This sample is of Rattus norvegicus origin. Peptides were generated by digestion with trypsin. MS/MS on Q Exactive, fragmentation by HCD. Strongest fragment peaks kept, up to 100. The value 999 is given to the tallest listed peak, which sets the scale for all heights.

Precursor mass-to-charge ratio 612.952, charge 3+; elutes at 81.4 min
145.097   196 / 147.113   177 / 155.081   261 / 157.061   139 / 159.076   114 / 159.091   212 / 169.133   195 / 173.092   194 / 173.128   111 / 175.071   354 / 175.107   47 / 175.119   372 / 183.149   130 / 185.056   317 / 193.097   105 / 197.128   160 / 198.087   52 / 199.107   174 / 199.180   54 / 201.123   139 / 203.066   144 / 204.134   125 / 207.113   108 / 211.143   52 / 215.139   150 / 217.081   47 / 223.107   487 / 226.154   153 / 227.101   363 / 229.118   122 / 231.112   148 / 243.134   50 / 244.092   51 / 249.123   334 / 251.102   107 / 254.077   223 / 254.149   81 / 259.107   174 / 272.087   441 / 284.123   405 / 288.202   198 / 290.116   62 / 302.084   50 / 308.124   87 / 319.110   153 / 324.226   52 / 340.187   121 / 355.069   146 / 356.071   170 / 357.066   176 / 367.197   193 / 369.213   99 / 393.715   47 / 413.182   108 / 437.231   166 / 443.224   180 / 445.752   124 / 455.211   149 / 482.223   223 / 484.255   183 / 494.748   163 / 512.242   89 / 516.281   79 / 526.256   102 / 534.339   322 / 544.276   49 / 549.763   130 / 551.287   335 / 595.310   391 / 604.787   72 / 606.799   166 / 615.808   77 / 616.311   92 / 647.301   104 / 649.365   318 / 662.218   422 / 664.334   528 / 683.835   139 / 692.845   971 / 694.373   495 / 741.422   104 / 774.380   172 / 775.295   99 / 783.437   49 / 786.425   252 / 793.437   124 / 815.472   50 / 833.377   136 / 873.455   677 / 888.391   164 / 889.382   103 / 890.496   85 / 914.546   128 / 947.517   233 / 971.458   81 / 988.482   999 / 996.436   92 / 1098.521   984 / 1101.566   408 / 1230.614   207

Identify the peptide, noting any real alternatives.
DSSYGPEIDSHDFVLR (confidence 0.99)

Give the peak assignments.
175.071 (a_2), 175.119 (y_1), 185.056 (b_2-H2O), 203.066 (b_2), 272.087 (b_3-H2O), 284.123 (int(GPE)), 288.202 (y_2), 308.124 (int(SYG)), 340.187 (int(PEI)), 393.715 (y_6++), 437.231 (y_7++), 455.211 (int(PEID)), 494.748 (y_8++), 534.339 (y_4), 551.287 (y_9++), 606.799 (y_10-H2O++), 615.808 (y_10++), 616.311 (y_10++ M+1), 649.365 (y_5), 664.334 (y_11++), 683.835 (y_12-H2O++), 692.845 (y_12++), 774.380 (y_13++), 786.425 (y_6), 873.455 (y_7), 971.458 (y_8-NH3), 988.482 (y_8), 1101.566 (y_9), 1230.614 (y_10)